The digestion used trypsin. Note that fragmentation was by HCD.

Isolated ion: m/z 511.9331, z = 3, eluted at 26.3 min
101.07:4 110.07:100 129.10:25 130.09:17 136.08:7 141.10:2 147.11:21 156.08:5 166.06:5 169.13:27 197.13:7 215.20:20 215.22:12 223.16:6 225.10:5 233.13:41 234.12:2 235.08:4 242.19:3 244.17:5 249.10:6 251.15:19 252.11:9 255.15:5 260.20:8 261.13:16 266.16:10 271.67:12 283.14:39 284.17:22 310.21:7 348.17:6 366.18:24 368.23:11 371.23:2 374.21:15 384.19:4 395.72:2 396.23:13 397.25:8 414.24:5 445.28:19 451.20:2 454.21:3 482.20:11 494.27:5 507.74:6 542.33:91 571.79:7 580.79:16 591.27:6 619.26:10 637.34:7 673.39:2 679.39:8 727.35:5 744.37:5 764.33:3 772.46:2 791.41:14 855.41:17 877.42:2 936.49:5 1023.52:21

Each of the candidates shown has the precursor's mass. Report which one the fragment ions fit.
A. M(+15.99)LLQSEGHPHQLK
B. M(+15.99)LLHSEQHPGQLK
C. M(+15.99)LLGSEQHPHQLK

B
Matched b and y ion counts: 6 for A, 14 for B and 6 for C.

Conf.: 0.99
Fragment annotation: y1 147.11, y2 260.20, y4 445.28, y5 542.33, y5^2+ 271.67, y6 679.39, y8 936.49, y9 1023.52, y10^2+ 580.79, y11^2+ 637.34, b2 261.13, b3 374.21, b6 727.35, b7 855.41, y1-H2O 129.10, y1-NH3 130.09, y2-H2O 242.19, y3-NH3 371.23, y7-NH3^2+ 395.72, y10-H2O^2+ 571.79, b2-CH4SO 197.13, b3-CH4SO 310.21, b7-CH4SO 791.41, a2 233.13, int. LH-CO 223.16, int. HS 225.10, int. LH 251.15, int. PGQ 283.14, int. PGQL 396.23, int. HSEQ 482.20, imm(Q) 101.07, imm(H) 110.07